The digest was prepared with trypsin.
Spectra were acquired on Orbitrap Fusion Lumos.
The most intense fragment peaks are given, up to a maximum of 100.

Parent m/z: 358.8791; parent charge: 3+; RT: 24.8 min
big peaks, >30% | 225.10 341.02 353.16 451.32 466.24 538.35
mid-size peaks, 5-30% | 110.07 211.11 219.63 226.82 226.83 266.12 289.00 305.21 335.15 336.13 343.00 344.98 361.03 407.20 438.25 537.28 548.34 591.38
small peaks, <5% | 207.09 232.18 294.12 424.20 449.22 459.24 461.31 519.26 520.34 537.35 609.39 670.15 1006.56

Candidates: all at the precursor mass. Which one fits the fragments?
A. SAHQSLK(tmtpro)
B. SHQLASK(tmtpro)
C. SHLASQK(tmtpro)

Choice B, SHQLASK(tmtpro). Compare the matched b and y ions: 2 for A, 7 for B and 2 for C.

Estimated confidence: 99%
Peak labels: 353.16 -> b3, 451.32 -> y1, 225.10 -> b2, 538.35 -> y2, 466.24 -> b4, 305.21 -> whole tag, 335.15 -> b3-H2O, 336.13 -> b3-NH3, 266.12 -> int HQ, 591.38 -> y3-H2O, 438.25 -> a4, 110.07 -> immonium H, 537.28 -> b5, 207.09 -> b2-H2O, 520.34 -> y2-H2O, 609.39 -> y3, 449.22 -> b4-NH3